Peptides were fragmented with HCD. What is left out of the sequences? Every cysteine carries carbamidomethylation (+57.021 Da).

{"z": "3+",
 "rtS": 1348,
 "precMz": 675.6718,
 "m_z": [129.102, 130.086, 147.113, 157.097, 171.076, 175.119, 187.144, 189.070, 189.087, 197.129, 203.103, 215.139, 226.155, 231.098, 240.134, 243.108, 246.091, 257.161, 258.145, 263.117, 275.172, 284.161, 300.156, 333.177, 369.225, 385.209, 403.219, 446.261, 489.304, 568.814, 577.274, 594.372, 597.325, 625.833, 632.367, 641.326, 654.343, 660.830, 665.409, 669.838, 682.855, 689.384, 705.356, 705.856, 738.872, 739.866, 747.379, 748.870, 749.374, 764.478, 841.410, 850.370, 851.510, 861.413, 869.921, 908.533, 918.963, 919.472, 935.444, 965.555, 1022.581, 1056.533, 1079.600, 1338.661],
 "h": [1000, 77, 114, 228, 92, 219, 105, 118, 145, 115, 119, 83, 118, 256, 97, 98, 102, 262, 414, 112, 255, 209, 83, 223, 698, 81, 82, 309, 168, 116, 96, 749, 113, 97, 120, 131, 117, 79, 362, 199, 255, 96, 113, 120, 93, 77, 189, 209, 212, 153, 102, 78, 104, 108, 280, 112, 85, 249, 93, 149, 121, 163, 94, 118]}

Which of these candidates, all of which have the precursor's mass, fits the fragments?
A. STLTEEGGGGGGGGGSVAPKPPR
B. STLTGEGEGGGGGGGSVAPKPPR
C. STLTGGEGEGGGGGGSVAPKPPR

A, i.e. STLTEEGGGGGGGGGSVAPKPPR. The counts of b and y ions that match are 19 for A, 16 for B and 15 for C.

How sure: very high
Peak assignments: b2-H2O (171.076), y1 (175.119), int(TL-CO) (187.144), b2 (189.087), int(TL-H2O) (197.129), int(TE-CO) (203.103), int(TL) (215.139), int(PK) (226.155), int(TE) (231.098), int(SVA-H2O) (240.134), int(SVA) (258.145), b3-H2O (284.161), y3 (369.225), b4-H2O (385.209), b4 (403.219), y9-NH3^2 (446.261), y13^2 (568.814), y5 (594.372), y14^2 (597.325), y15^2 (625.833), y16^2 (654.343), y6 (665.409), y17^2 (682.855), y18^2 (747.379), y7 (764.478), y8 (851.510), y9 (908.533), y21^2 (918.963), y10 (965.555), y11 (1022.581), y12 (1079.600)